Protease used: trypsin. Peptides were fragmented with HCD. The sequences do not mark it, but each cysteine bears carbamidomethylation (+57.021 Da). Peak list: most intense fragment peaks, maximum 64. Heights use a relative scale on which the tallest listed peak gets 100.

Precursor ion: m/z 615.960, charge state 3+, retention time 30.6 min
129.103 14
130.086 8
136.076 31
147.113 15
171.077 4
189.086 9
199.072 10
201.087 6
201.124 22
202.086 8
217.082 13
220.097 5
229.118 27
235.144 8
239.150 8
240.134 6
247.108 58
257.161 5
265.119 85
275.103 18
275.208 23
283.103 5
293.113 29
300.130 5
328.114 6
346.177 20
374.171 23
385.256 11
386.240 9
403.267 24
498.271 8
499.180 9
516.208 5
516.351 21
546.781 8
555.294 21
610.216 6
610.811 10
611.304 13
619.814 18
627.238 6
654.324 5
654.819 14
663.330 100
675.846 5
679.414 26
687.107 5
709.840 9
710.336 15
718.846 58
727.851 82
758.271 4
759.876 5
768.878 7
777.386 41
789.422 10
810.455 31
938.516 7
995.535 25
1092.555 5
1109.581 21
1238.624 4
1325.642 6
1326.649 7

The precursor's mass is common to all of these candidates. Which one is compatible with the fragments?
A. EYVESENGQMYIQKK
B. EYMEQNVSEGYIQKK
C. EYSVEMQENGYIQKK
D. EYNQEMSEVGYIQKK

The answer is A, EYVESENGQMYIQKK.

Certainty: 0.99
Peak labels: 129.103 [y1-H2O] | 130.086 [y1-NH3] | 136.076 [imm(Y)] | 147.113 [y1] | 189.086 [ES-CO internal] | 199.072 [ES-H2O internal] | 201.124 [VE-CO internal] | 217.082 [ES internal] | 229.118 [VE internal] | 257.161 [QK internal] | 265.119 [a2] | 275.103 [b2-H2O] | 275.208 [y2] | 293.113 [b2] | 300.130 [NGQ internal] | 374.171 [b3-H2O] | 385.256 [y3-H2O] | 386.240 [y3-NH3] | 403.267 [y3] | 498.271 [y8++] | 516.351 [y4] | 546.781 [y9-NH3++] | 555.294 [y9++] | 610.811 [y10-H2O++] | 611.304 [y10-NH3++] | 619.814 [y10++] | 654.324 [y11-H2O++] | 654.819 [y11-NH3++] | 663.330 [y11++] | 679.414 [y5] | 718.846 [y12-H2O++] | 727.851 [y12++] | 768.878 [y13-NH3++] | 777.386 [y13++] | 810.455 [y6] | 938.516 [y7] | 995.535 [y8] | 1092.555 [y9-NH3] | 1109.581 [y9] | 1238.624 [y10] | 1325.642 [y11] | 1326.649 [y11 M+1]